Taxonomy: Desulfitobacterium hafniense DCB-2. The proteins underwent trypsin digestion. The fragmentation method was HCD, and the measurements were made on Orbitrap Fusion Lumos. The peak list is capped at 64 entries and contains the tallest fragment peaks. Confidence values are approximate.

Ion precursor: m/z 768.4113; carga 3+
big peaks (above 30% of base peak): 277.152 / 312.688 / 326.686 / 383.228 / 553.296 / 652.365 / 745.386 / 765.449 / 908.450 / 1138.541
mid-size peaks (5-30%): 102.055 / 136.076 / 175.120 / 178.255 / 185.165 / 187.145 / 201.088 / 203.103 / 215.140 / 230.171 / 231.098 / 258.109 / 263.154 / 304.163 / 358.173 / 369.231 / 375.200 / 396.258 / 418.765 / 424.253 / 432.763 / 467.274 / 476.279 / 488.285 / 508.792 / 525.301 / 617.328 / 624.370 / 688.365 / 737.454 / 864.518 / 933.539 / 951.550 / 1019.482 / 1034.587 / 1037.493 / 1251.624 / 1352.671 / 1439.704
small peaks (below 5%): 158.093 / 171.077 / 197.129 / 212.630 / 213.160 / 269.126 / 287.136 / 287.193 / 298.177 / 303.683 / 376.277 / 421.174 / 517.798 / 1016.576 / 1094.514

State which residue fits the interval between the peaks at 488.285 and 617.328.
Difference 129.043, in line with glutamate (E) (residue mass 129.043).

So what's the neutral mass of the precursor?
With 1.00728 as the proton mass, (m/z − 1.00728) × 3 = 2302.212 Da.

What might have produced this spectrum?
[+229.1629]-GHEVLVSTLTEYGAELAER
Posterior probability: 0.99

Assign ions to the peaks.
102.055 E immonium, 136.076 Y immonium, 158.093 y1-NH3+, 175.120 y1+, 185.165 internal VL-CO, 187.145 internal TL-CO, 197.129 internal TL-H2O, 201.088 internal AE, 203.103 internal TE-CO, 212.630 b2++, 213.160 internal VL, 215.140 internal TL, 230.171 whole tag, 231.098 internal TE, 258.109 internal GAE, 277.152 b3++, 287.136 y2-NH3+, 287.193 b1+, 304.163 y2+, 326.686 b4++, 358.173 y3-NH3+, 375.200 y3+, 383.228 b5++, 396.258 a2+, 421.174 internal EYGA, 424.253 b2+, 432.763 b6++, 467.274 b7-H2O++, 476.279 b7++, 488.285 y4+, 517.798 b8-H2O++, 525.301 a3+, 553.296 b3+, 617.328 y5+, 624.370 a4+, 652.365 b4+, 688.365 y6+, 737.454 a5+, 745.386 y7+, 765.449 b5+, 864.518 b6+, 908.450 y8+, 933.539 b7-H2O+, 951.550 b7+, 1019.482 y9-H2O+, 1034.587 b8-H2O+, 1037.493 y9+, 1138.541 y10+, 1251.624 y11+, 1352.671 y12+, 1439.704 y13+

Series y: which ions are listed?
y1, y2, y3, y4, y5, y6, y7, y8, y9, y10, y11, y12 and y13.

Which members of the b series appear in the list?
b1, b2, b3, b4, b5, b6 and b7.